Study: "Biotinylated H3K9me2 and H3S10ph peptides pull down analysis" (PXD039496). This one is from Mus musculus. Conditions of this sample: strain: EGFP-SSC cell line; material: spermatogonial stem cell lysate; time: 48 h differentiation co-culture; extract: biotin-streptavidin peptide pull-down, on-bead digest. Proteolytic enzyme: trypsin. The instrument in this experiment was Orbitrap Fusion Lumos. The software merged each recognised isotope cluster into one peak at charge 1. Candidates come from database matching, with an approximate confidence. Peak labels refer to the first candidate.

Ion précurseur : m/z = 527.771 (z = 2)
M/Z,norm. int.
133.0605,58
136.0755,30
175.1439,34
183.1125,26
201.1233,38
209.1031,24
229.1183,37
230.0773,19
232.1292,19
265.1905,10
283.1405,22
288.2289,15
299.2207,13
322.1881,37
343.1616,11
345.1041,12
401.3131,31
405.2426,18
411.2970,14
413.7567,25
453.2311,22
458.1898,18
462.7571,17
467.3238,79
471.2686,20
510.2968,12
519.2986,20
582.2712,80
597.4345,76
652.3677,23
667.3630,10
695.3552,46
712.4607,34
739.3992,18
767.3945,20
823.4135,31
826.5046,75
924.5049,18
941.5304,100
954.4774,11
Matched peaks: 133.0605 = y1; 232.1292 = y2; 209.1031 = b2; 322.1881 = b3; 453.2311 = b4; 582.2712 = b5; 695.3552 = b6; 823.4135 = b7; 343.1616 = y3-NH3; 667.3630 = a6
Leading candidate: AHLMEIQVN 0.99
Mods: none | Elemental formula: C45H75N13O14S | Calculated mass: 1053.5277 Da | Cleavages seen: 7 of 8 | Source protein: Large ribosomal subunit protein uL3 (Rpl3, P27659) | Residues: 178-186 | Precursor neutral mass: 1053.527 Da